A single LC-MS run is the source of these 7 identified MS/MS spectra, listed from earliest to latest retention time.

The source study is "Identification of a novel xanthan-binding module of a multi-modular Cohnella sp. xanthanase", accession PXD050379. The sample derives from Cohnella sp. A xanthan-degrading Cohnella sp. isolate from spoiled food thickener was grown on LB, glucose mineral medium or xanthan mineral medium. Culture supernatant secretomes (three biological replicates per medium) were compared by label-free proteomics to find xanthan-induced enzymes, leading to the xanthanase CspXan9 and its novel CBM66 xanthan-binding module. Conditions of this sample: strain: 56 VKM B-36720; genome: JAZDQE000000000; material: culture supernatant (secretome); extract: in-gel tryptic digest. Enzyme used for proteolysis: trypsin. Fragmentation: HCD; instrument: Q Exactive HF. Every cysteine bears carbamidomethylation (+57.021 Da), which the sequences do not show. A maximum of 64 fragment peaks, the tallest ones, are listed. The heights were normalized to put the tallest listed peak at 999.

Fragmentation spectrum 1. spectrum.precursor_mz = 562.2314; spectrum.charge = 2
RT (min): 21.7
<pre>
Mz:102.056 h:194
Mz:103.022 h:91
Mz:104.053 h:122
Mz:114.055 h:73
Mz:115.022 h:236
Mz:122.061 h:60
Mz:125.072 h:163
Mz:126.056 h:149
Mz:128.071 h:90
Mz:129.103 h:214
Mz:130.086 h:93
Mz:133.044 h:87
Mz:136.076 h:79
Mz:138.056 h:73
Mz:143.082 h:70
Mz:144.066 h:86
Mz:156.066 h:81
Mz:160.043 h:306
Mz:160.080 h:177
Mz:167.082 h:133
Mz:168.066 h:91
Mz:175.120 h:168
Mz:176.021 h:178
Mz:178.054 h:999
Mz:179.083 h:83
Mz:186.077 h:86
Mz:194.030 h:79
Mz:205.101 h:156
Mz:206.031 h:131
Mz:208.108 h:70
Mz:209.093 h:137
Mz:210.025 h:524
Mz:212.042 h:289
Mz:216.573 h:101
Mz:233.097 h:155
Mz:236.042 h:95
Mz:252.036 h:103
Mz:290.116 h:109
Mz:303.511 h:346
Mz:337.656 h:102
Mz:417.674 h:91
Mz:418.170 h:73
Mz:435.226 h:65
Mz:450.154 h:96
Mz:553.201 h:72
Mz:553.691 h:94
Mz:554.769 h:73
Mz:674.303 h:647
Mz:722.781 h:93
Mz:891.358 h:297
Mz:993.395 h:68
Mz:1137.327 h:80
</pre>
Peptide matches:
1) MTGCPNGCAR, 90%
Peak assignments:
mz,ion
104.053,immonium M
133.044,immonium C(cam)
175.120,y1
205.101,a2
233.097,b2
290.116,b3
337.656,y6^2+
417.674,y7^2+
450.154,b4
674.303,y6
891.358,y8

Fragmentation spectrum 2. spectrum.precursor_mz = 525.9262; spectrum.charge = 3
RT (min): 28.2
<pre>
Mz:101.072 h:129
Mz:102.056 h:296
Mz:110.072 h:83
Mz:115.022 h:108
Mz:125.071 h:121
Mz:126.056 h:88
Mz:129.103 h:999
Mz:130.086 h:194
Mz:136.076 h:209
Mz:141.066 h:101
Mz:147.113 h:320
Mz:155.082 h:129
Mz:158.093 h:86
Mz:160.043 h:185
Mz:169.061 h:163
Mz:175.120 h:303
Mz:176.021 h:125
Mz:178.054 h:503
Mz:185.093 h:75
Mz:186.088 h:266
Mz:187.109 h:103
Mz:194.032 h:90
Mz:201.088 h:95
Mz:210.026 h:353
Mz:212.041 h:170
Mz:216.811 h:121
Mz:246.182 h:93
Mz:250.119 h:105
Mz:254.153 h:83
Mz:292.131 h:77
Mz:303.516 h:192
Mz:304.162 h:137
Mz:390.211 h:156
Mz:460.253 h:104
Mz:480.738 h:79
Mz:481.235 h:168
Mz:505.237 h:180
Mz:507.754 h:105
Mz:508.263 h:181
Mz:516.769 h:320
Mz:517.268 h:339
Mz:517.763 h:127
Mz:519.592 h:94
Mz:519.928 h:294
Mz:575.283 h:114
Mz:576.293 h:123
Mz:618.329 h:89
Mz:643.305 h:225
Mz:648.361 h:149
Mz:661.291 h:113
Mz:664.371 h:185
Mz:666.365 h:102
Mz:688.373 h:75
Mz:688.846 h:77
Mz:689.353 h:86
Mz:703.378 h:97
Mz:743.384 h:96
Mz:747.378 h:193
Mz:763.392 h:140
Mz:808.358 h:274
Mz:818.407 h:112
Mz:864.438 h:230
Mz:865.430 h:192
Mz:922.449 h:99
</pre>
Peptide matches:
1) QAAEETKAELDASGR, 90%
Peak assignments:
mz,ion
101.072,a1
102.056,immonium E
158.093,y1-NH3
175.120,y1
390.211,y4
505.237,y5
519.928,precursor-H2O^3+
618.329,y6
688.846,y13^2+
689.353,y13^2+ 13C
747.378,y7
818.407,y8

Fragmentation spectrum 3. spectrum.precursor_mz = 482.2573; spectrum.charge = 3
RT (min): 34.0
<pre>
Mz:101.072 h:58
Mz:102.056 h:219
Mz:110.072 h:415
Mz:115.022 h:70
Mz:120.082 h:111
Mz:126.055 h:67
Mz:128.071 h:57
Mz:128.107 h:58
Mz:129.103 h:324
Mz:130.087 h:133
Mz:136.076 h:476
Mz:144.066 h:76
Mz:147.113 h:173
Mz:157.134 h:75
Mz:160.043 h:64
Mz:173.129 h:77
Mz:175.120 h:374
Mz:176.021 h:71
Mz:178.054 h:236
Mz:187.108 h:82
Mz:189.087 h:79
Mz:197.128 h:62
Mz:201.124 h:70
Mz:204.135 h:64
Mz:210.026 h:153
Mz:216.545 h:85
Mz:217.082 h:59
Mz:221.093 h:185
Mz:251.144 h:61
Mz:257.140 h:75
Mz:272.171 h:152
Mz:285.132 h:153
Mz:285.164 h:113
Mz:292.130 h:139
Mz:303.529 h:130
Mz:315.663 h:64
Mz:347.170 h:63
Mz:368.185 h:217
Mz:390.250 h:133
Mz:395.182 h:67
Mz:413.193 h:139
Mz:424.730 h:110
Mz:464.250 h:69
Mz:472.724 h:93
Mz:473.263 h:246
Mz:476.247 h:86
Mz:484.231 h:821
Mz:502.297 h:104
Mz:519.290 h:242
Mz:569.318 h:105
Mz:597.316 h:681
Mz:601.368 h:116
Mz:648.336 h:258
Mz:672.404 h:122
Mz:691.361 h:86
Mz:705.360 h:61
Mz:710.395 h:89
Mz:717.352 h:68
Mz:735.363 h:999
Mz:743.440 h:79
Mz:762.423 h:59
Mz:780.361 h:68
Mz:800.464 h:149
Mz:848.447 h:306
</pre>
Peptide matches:
1) HFQAIISEESKR, 99%
Peak assignments:
mz,ion
101.072,immonium Q
102.056,immonium E
110.072,immonium H
120.082,immonium F
173.129,int IS-CO
175.120,y1
189.087,int SE-CO
201.124,int IS
217.082,int SE
251.144,y4-H2O^2+
257.140,a2
285.132,b2
315.663,y5-H2O^2+
347.170,int FQA
368.185,y6^2+
390.250,y3
395.182,b3-H2O
413.193,b3
424.730,y7^2+
476.247,precursor-H2O^3+
484.231,b4
519.290,y4
569.318,a5
597.316,b5
648.336,y5
710.395,b6
717.352,y6-H2O
735.363,y6
848.447,y7

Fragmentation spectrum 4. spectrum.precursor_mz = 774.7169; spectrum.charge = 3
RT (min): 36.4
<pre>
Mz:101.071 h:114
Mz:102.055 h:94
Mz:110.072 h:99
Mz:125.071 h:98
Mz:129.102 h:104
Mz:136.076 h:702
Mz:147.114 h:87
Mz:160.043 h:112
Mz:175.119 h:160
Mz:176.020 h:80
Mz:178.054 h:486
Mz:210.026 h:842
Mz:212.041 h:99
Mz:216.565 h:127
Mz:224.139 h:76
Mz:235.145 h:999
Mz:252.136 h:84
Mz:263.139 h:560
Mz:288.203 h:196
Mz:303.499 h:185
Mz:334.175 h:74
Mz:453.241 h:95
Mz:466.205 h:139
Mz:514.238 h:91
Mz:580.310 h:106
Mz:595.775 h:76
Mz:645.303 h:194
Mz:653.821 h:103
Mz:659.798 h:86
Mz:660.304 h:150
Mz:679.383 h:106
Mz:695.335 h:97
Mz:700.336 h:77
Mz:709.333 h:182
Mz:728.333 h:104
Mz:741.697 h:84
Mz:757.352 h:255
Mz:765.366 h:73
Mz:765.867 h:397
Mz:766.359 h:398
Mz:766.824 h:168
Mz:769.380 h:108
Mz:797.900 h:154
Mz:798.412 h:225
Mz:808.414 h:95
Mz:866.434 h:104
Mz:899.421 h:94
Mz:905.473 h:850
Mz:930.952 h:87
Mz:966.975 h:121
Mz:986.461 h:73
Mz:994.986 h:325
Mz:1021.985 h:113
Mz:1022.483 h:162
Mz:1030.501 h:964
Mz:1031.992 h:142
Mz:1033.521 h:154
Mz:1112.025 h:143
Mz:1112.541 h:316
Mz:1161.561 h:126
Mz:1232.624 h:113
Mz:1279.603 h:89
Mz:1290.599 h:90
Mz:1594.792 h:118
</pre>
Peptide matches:
1) VYAGAEHPHQAQQPEVYELR, 99%
Peak assignments:
mz,ion
101.071,immonium Q
102.055,immonium E
110.072,immonium H
136.076,immonium Y
175.119,y1
235.145,a2
263.139,b2
288.203,y2
334.175,b3
453.241,y7^2+
580.310,y4
645.303,b12^2+
679.383,y5
700.336,b13-H2O^2+
709.333,b13^2+
728.333,b7
797.900,y13^2+
808.414,y6
866.434,y14^2+
905.473,y7
930.952,y15^2+
986.461,y17-NH3^2+
994.986,y17^2+
1021.985,y18-NH3^2+
1022.483,y18-NH3^2+ 13C
1030.501,y18^2+
1033.521,y8
1112.025,y19^2+
1161.561,precursor^2+
1232.624,y10
1594.792,y13

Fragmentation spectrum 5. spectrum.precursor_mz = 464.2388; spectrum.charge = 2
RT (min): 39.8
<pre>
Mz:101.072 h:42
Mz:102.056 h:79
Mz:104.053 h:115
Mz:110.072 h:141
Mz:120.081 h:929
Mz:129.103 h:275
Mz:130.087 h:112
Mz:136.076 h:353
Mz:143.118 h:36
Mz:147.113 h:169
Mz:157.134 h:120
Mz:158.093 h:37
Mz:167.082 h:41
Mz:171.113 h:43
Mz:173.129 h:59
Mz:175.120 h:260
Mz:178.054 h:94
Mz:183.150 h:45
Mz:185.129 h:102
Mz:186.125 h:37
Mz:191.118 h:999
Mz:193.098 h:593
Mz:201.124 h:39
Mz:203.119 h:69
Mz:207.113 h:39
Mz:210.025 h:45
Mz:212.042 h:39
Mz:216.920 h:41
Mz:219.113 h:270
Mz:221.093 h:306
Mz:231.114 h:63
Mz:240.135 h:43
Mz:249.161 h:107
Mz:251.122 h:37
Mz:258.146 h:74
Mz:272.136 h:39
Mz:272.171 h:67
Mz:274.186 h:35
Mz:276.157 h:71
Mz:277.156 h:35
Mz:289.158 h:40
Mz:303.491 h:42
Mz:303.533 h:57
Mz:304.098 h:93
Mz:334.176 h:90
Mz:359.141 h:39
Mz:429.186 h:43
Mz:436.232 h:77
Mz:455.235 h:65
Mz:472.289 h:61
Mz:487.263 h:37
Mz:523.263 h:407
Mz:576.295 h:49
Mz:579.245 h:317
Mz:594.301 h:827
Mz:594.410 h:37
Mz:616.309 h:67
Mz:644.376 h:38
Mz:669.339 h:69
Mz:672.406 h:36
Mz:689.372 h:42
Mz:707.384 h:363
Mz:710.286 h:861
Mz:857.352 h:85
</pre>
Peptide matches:
1) GYIASFNR, 99%
Peak assignments:
mz,ion
120.081,immonium F
136.076,immonium Y
157.134,int IA-CO
158.093,y1-NH3
175.120,y1
185.129,int IA
193.098,a2
221.093,b2
249.161,int YI-CO
272.136,y2-NH3
277.156,int YI
334.176,b3
436.232,y3
455.235,precursor-H2O^2+
523.263,y4
576.295,y5-H2O
594.301,y5
689.372,y6-H2O
707.384,y6

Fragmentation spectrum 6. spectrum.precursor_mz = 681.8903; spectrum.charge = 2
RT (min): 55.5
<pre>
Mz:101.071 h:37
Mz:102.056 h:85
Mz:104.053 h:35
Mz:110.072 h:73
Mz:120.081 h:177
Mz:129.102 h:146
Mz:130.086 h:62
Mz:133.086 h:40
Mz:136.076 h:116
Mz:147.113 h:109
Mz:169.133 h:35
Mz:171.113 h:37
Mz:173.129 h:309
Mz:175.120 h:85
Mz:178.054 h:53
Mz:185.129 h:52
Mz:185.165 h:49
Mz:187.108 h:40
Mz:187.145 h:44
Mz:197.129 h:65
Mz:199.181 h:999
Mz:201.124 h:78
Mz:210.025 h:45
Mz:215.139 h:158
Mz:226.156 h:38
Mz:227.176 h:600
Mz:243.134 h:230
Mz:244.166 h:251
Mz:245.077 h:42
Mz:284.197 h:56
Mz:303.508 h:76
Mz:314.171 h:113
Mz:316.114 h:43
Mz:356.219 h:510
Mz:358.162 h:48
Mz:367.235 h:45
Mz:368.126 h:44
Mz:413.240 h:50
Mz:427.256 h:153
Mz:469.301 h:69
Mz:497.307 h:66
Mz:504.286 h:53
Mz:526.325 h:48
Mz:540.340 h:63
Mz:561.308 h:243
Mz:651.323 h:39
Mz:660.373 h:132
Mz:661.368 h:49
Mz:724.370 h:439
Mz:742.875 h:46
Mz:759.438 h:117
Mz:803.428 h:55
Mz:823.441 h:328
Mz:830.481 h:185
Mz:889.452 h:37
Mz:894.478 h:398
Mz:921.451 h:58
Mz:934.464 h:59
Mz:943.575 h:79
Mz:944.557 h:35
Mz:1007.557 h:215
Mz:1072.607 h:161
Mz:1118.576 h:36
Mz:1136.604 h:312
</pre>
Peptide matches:
1) IIELAVYGM[Oxidation]LPK, 99%
Peak assignments:
mz,ion
102.056,immonium E
104.053,immonium M
129.102,y1-H2O
130.086,y1-NH3
136.076,immonium Y
147.113,y1
171.113,int AV
185.129,int LA
199.181,a2
215.139,int IE-CO
226.156,y2-H2O
227.176,b2
243.134,int IE
244.166,y2
284.197,int LAV
314.171,int ELA
356.219,b3
368.126,int YGM[Oxidation]
413.240,int ELAV
427.256,int IELA
469.301,b4
497.307,y5-CH4SO
504.286,y4
540.340,b5
561.308,y5
660.373,y6-CH4SO
724.370,y6
759.438,y7-CH4SO
823.441,y7
830.481,y8-CH4SO
894.478,y8
1007.557,y9
1072.607,y10-CH4SO
1136.604,y10

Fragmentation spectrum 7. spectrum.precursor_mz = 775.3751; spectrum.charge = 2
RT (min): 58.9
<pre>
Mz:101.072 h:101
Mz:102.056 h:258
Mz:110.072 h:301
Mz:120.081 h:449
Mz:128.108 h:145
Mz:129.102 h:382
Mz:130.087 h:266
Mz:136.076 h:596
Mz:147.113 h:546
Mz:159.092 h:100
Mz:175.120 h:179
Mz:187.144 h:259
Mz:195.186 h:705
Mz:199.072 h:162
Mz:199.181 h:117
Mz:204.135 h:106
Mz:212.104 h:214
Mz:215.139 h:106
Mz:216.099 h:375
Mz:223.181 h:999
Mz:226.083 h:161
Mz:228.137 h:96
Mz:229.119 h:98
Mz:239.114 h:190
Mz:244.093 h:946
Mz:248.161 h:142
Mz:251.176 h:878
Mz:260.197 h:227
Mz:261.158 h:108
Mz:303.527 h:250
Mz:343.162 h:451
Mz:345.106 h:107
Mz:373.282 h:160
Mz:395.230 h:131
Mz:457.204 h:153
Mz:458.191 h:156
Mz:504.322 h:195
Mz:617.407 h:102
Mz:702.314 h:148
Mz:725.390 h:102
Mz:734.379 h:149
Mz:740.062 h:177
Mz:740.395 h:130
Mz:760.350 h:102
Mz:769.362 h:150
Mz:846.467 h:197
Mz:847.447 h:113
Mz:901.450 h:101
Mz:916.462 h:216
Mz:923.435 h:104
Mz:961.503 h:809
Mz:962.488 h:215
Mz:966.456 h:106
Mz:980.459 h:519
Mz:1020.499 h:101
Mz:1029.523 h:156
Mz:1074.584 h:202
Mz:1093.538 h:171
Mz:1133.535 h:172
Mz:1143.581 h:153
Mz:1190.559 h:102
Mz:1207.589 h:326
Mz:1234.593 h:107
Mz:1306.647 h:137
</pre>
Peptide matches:
1) NEVNLGFM[Oxidation]SFFTK, 99%
Peak assignments:
mz,ion
102.056,immonium E
120.081,immonium F
129.102,y1-H2O
130.087,y1-NH3
147.113,y1
216.099,a2
226.083,b2-H2O
244.093,b2
248.161,y2
343.162,b3
395.230,y3
457.204,b4
916.462,y8-CH4SO
923.435,y7
980.459,y8
1093.538,y9
1143.581,y10-CH4SO
1190.559,y10-NH3
1207.589,y10
1306.647,y11